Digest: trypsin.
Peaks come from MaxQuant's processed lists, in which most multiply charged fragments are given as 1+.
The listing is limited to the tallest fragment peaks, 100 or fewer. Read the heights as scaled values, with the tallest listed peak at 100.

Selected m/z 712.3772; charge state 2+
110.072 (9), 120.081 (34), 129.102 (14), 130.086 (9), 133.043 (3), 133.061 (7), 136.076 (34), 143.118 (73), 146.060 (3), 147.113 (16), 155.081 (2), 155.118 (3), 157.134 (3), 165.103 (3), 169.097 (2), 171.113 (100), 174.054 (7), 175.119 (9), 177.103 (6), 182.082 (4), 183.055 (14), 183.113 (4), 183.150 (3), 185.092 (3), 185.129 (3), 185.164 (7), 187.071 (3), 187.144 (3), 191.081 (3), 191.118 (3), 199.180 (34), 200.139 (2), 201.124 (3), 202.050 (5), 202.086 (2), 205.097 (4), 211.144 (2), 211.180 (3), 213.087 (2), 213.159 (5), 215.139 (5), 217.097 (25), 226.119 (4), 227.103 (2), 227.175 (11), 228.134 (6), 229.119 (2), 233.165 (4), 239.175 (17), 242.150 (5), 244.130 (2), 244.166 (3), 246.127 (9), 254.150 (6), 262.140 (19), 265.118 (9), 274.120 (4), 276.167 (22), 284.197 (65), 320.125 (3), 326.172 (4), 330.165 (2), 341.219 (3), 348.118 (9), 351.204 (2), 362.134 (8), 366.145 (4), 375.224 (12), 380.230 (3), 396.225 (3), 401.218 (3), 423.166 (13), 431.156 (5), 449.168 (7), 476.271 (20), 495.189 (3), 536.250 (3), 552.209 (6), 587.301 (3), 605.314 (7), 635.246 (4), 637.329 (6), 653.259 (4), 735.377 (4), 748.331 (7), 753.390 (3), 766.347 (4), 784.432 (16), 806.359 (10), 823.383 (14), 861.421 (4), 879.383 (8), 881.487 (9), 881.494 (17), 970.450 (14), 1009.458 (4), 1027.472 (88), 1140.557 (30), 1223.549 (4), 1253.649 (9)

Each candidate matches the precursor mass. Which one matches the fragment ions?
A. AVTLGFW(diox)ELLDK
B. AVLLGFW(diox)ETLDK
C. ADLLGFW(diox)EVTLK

B, i.e. AVLLGFW(diox)ETLDK. b and y ions matched: 5 for A, 12 for B and 2 for C.

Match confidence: probable
Fragment annotation:
mz,ion
120.081,immonium F
129.102,y1-H2O
130.086,y1-NH3
143.118,a2
147.113,y1
171.113,b2
177.103,internal GF-CO
185.164,internal VL-CO
187.144,internal TL-CO
199.180,internal LL-CO
201.124,internal LD-CO
205.097,internal GF
213.159,internal VL
215.139,internal TL
227.175,internal LL
229.119,internal LD
244.130,y2-H2O
262.140,y2
284.197,b3
320.125,internal W(diox)E-CO
330.165,internal TLD
348.118,internal W(diox)E
366.145,internal FW(diox)
375.224,y3
423.166,internal GFW(diox)
431.156,internal W(diox)ET-H2O
449.168,internal W(diox)ET
476.271,y4
495.189,internal FW(diox)E
536.250,internal LGFW(diox)
552.209,internal GFW(diox)E
587.301,y5-H2O
605.314,y5
806.359,y6-NH3
823.383,y6
970.450,y7
1009.458,y8-H2O
1027.472,y8
1140.557,y9
1253.649,y10